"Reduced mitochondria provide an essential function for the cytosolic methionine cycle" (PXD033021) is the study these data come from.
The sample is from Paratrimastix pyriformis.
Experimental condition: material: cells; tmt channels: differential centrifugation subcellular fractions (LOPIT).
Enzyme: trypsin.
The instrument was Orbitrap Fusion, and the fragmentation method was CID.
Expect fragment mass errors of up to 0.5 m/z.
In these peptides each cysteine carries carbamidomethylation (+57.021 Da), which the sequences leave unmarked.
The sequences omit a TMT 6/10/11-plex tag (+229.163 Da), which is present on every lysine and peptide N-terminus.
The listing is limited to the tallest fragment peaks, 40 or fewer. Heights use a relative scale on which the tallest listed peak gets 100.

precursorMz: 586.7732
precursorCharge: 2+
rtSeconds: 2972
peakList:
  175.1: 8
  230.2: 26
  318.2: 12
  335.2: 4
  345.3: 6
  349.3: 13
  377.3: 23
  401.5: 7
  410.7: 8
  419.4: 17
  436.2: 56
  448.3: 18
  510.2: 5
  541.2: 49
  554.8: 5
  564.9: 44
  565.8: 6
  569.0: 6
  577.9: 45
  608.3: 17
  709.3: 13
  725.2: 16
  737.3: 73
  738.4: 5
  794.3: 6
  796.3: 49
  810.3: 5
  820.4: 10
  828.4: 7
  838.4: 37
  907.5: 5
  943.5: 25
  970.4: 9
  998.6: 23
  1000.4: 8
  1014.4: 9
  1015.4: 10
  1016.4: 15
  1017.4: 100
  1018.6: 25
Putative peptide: FACETCR
Posterior probability: 0.99
Other possibilities: none found
Modified residues: only the fixed ones | Calculated monoisotopic mass: 1171.5317 Da | Mass error: +0.1 ppm | Share of listed intensity explained: 51% | Cleavages seen: 6 of 6 | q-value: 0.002 | Protein match: E3 ubiquitin-protein ligase HERC2 (PAPYR_6903, A0ABQ8UH86) | Position in protein: 2440-2446 | Observed mass: 1171.532 Da | Termini: one end was not made by the enzyme | Stretches of unproven order: none
Peak annotations:
175.1	y1
335.2	y2
436.2	y3
725.2	y5
796.3	y6
377.3	b1
448.3	b2
608.3	b3
737.3	b4
838.4	b5
998.6	b6
318.2	y2-NH3
820.4	b5-H2O
349.3	a1
810.3	a5
970.4	a6
577.9	precursor-H2O²⁺
738.4	b4 13C